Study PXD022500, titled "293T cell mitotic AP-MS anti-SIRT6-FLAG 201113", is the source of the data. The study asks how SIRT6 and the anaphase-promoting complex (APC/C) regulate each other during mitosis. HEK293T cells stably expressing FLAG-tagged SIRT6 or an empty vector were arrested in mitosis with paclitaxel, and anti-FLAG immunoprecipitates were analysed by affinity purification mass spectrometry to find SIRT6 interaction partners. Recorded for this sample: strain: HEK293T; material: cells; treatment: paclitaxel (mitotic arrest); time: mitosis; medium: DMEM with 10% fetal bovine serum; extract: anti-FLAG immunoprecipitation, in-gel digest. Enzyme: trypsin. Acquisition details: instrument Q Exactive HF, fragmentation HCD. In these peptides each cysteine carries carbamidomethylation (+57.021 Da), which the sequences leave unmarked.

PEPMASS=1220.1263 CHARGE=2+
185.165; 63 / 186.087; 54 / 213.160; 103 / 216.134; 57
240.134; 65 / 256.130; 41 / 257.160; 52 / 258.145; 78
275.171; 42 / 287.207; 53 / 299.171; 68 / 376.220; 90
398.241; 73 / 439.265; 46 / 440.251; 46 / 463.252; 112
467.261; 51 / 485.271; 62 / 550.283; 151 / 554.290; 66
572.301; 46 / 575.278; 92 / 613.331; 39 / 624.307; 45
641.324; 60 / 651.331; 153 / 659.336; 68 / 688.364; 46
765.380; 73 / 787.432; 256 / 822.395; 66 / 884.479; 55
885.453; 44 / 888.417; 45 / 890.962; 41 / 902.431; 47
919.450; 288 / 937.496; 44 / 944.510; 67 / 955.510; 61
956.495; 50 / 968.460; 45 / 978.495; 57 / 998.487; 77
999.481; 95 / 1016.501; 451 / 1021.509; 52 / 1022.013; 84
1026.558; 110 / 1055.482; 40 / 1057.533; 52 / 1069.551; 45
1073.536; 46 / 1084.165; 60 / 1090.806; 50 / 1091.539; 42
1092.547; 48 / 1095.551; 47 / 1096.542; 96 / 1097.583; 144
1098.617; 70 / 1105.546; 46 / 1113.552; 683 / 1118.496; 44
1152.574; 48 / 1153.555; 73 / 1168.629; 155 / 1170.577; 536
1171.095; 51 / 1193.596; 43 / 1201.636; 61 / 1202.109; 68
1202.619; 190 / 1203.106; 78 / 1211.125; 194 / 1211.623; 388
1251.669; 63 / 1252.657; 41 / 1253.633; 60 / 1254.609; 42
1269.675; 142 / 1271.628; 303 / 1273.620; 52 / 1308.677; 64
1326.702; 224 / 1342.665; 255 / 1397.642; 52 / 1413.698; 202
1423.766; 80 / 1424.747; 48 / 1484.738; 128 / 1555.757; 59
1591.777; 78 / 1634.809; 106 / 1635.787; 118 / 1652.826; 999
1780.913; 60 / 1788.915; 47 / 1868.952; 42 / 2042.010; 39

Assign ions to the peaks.
275.171  y2 +QK
376.220  y3 +T
463.252  y4 +S
550.283  y5 +S
651.331  y6 +T
765.380  y7 +N
822.395  y8 +G
919.450  y9 +P
1016.501  y10 +P
1113.552  y11 +P
1170.577  y12 +G
1271.628  y13 +T
1342.665  y14 +A
1413.698  y15 +A
1484.738  y16 +A
1555.757  y17 +A
1652.826  y18 +P
1780.913  y19 +K
890.962  y19++
2042.010  y22 +SSS
1021.509  y22++
213.160  b2 +VL
398.241  b4 +GQ
485.271  b5 +S
572.301  b6 +S
659.336  b7 +S
787.432  b8 +K
884.479  b9 +P
955.510  b10 +A
1026.558  b11 +A
1097.583  b12 +A
1168.629  b13 +A
1269.675  b14 +T
1326.702  b15 +G
1423.766  b16 +P
1788.915  b20
257.160  y2-H2O
258.145  y2-NH3
902.431  y9-NH3
998.487  y10-H2O
999.481  y10-NH3
1095.551  y11-H2O
1096.542  y11-NH3
1152.574  y12-H2O
1153.555  y12-NH3
1254.609  y13-NH3
1634.809  y18-H2O
1635.787  y18-NH3
1105.546  y24-NH3++
467.261  b5-H2O
554.290  b6-H2O
641.324  b7-H2O
937.496  b10-H2O
1251.669  b14-H2O
1252.657  b14-NH3
1308.677  b15-H2O
185.165  a2
1211.125  precursor-H2O++
1211.623  precursor-NH3++
186.087  internal-GQ
216.134  internal-SK
240.134  internal-PAA
256.130  internal-TGP
299.171  internal-LGQ
1022.013  y22++ isotope

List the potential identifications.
{"VLGQSSSKPAAAATGPPPGNTSSTQK": "99%"}

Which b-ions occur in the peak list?
b2, b4, b5, b6, b7, b8, b9, b10, b11, b12, b13, b14, b15, b16 and b20.

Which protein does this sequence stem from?
Activity-dependent neuroprotector homeobox protein (ADNP, Q9H2P0), residues 420 to 445.

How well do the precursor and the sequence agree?
m/z calculated: 1220.1273. Resulting error: -0.9 ppm.

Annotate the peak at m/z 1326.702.
The signal at m/z 1326.702 corresponds to b15, namely the first 15 residues (VLGQSSSKPAAAATG), charge 1+.